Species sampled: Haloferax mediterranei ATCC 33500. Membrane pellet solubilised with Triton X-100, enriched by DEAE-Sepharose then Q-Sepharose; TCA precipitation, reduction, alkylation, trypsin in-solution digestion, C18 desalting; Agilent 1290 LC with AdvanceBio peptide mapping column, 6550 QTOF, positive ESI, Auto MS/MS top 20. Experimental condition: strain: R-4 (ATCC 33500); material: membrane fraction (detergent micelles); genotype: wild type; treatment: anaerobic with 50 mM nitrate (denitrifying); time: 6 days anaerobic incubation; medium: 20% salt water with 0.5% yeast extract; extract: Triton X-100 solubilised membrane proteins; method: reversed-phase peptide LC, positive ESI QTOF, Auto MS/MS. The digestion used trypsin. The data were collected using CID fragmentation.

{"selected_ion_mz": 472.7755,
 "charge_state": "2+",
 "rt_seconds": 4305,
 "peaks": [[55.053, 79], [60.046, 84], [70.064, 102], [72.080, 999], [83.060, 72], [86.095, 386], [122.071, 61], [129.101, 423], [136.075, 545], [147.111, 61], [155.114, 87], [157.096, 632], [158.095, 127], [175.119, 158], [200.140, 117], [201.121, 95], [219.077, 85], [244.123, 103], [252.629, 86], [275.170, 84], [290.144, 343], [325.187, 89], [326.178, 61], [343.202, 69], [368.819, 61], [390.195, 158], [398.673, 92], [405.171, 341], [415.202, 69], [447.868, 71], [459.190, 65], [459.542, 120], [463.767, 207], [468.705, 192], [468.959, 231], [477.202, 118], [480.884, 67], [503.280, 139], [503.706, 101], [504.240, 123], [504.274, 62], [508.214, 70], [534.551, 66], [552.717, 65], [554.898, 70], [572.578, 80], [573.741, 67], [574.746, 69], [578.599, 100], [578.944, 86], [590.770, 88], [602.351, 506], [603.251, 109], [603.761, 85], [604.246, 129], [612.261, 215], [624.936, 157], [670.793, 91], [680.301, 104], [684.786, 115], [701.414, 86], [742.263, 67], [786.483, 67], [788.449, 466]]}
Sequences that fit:
- (+43.01)-LSVVIDGAK	90%
Modified residues: carbamylation on the N-terminus
Monoisotopic mass: 943.5338 Da
Intensity explained: 46%
Bond coverage: 7 of 8
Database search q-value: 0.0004
Protein match: Type IV pilin (HFX_2456, I3R7D1)
Species: Haloferax mediterranei
Observed mass: 943.536 Da
Stretches of unproven order: G7-A8
Fragment ions: 72.080 Imm-V, 86.095 Imm-L/I, 129.101 a1, 147.111 y1, 157.096 b1, 200.140 y2-18, 201.121 y2-17, 244.123 b2, 275.170 y3, 325.187 b3-18, 343.202 b3, 390.195 y4, 463.767 parent-18^2+, 503.280 y5, 602.351 y6, 701.414 y7, 788.449 y8